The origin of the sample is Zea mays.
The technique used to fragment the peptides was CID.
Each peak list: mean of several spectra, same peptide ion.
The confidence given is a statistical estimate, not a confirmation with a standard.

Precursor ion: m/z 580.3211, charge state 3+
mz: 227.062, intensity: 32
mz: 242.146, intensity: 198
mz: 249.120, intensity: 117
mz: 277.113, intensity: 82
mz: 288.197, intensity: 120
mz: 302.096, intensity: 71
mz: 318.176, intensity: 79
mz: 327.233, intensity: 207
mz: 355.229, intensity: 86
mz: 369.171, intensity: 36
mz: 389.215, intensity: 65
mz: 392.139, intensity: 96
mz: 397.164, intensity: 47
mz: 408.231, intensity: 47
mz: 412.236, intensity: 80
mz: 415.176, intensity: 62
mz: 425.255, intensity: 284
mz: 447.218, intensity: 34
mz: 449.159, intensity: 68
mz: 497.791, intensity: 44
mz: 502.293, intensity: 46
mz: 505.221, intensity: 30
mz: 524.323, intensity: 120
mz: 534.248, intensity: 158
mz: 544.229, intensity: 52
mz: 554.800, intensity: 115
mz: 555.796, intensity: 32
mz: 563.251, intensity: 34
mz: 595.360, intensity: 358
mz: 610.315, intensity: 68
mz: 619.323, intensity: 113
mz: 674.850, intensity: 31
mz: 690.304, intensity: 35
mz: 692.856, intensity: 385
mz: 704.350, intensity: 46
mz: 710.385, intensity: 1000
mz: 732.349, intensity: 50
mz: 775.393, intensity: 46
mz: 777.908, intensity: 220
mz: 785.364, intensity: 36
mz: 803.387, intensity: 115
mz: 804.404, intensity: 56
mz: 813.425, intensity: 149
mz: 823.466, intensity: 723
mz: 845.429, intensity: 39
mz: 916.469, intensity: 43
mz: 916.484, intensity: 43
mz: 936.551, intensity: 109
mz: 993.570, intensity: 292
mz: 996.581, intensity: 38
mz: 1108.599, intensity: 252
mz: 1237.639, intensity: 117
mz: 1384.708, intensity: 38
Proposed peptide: LAGIFEDGLIDAVHLR [99%]
PTMs: none | Elemental formula: C79H127N21O23 | Calculated mass: 1737.9414 Da | Share of listed intensity explained: 89% | Backbone bonds with an ion: 14 of 15
Labelled peaks: 288.197: y2 | 425.255: y3 | 524.323: y4 | 595.360: y5 | 710.385: y6 | 823.466: y7 | 412.236: y7^2 | 936.551: y8 | 993.570: y9 | 1108.599: y10 | 554.800: y10^2 | 1237.639: y11 | 619.323: y11^2 | 1384.708: y12 | 692.856: y12^2 | 777.908: y14^2 | 813.425: y15^2 | 242.146: b3 | 355.229: b4 | 502.293: b5 | 803.387: b8 | 916.469: b9 | 408.231: y3-NH3 | 610.315: y11-H2O^2 | 785.364: b8-H2O | 327.233: a4 | 775.393: a8 | 249.120: int. FE-CO | 277.113: int. FE | 302.096: int. EDG | 318.176: int. GIF | 389.215: int. AGIF | 392.139: int. FED | 415.176: int. EDGL | 447.218: int. GIFE | 449.159: int. FEDG | 505.221: int. IFED